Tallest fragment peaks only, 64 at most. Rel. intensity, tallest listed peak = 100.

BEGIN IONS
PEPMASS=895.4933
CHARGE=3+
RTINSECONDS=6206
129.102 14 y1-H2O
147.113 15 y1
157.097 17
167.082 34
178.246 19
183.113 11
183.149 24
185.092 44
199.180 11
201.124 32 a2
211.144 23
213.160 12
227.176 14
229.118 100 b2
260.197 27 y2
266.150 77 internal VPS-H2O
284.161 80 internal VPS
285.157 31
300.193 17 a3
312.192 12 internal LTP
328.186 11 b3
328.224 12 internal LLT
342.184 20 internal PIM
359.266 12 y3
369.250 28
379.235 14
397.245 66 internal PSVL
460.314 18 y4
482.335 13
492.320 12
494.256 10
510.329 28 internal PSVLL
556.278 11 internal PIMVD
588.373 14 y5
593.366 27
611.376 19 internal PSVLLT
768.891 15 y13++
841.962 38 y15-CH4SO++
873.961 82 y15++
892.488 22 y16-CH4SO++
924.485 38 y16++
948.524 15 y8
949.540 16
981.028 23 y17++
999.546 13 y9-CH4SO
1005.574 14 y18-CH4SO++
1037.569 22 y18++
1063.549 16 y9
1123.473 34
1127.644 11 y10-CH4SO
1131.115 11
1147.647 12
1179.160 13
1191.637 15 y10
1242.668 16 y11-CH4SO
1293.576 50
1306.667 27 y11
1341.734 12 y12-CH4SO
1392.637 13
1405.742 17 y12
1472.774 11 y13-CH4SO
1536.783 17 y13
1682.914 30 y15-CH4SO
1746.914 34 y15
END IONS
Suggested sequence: IDVPSVLLTPIMVDKDNM[Oxidation]VQTVIK - 99%
PTMs: oxidation on M18
Explained intensity: 69%
Bonds covered: 17 of 23
Source protein: D-xylose-binding periplasmic protein (Moth_2022, Q2RGX1)
Precursor neutral mass: 2683.458 Da

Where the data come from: Species: Moorella thermoacetica ATCC 39073. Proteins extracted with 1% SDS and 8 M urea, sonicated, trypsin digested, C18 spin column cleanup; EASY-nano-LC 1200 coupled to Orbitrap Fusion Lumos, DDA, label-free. Sample details: strain: ATCC 39073. Enzyme used for proteolysis: trypsin. Instrument: Orbitrap Fusion Lumos, HCD.